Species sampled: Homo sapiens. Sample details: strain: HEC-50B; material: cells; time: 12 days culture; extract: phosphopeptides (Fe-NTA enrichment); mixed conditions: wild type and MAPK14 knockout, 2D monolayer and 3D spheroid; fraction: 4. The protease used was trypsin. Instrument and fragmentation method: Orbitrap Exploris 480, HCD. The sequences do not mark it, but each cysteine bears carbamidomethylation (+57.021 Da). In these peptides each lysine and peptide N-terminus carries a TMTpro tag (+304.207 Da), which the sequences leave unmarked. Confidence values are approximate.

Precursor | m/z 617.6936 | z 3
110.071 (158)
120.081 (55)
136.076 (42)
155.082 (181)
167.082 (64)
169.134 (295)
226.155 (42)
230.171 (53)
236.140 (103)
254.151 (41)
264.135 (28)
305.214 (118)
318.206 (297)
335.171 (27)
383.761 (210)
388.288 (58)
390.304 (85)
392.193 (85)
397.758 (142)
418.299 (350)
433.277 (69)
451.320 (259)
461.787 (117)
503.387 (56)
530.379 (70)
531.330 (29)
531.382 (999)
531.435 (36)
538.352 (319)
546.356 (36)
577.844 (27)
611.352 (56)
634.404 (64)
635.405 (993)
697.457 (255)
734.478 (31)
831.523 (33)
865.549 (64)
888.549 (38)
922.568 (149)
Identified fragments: 451.320 (y1 +K), 538.352 (y2 +S), 635.405 (y3 +P), 318.206 (y3^2+), 734.478 (y4 +V), 831.523 (y5 +P), 888.549 (y6 +G), 418.299 (b1 +L), 531.382 (b2 +L), 697.457 (b4-H3PO4), 865.549 (b6-H3PO4), 922.568 (b7-H3PO4), 390.304 (a1), 503.387 (a2), 155.082 (int GP), 254.151 (int GPV), 305.214 (tag ion)
Peptide candidates: {"LLPS[Phospho]PAGPVPSK": "99%"}
Monoisotopic mass: 1850.0564 Da
Precursor mass error: +1.4 ppm
Specificity: one end was not made by the enzyme